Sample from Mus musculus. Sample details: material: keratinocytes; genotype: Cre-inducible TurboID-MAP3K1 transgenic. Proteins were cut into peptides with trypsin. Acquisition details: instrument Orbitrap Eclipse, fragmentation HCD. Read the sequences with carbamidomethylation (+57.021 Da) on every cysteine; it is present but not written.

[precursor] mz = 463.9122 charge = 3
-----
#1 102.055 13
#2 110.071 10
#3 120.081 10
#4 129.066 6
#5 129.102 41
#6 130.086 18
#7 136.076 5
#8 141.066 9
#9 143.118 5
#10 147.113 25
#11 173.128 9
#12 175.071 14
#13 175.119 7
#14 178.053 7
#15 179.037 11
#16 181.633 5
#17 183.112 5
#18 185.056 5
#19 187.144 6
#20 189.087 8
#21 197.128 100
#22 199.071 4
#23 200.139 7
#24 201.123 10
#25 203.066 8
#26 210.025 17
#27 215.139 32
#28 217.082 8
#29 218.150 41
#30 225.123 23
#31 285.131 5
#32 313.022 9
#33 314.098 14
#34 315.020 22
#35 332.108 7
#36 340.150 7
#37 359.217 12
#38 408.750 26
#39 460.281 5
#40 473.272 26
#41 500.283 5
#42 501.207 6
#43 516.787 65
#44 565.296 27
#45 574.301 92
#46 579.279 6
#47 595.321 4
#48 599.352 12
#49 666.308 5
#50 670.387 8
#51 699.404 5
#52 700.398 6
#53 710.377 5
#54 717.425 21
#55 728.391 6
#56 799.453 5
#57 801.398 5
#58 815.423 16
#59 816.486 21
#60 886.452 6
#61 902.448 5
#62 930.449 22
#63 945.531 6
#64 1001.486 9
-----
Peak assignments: 102.055 a1, 129.102 y1-H2O, 130.086 y1-NH3, 147.113 y1, 175.071 int. DS-CO, 185.056 int. DS-H2O, 189.087 int. SE-CO, 199.071 int. SE-H2O, 200.139 y2-H2O, 201.123 y2-NH3, 203.066 int. DS, 215.139 a2, 217.082 int. SE, 218.150 y2, 225.123 b2-H2O, 314.098 int. DSE-H2O, 332.108 int. DSE, 340.150 b3-H2O, 359.217 y6²⁺, 408.750 y7²⁺, 460.281 y4, 473.272 y8²⁺, 500.283 int. TRLE, 516.787 y9²⁺, 565.296 y10-H2O²⁺, 574.301 y10²⁺, 599.352 y5-NH3, 700.398 y6-NH3, 717.425 y6, 816.486 y7, 930.449 b8, 945.531 y8
Candidate peptides: {"ELDSEVTRLEAK": "99%"}
Modified residues: none | Elemental formula: C58H100N16O23 | Calculated monoisotopic mass: 1388.7147 Da | Precursor mass error: +0.0 ppm | Cleavages seen: 8 of 11 | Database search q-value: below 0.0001 | Source protein: Periplakin (Ppl, Q9R269) | Taxon: Mus musculus | Neutral mass: 1388.715 Da | Residues the ladder does not order: E1-L2, T7-R8, L9-E10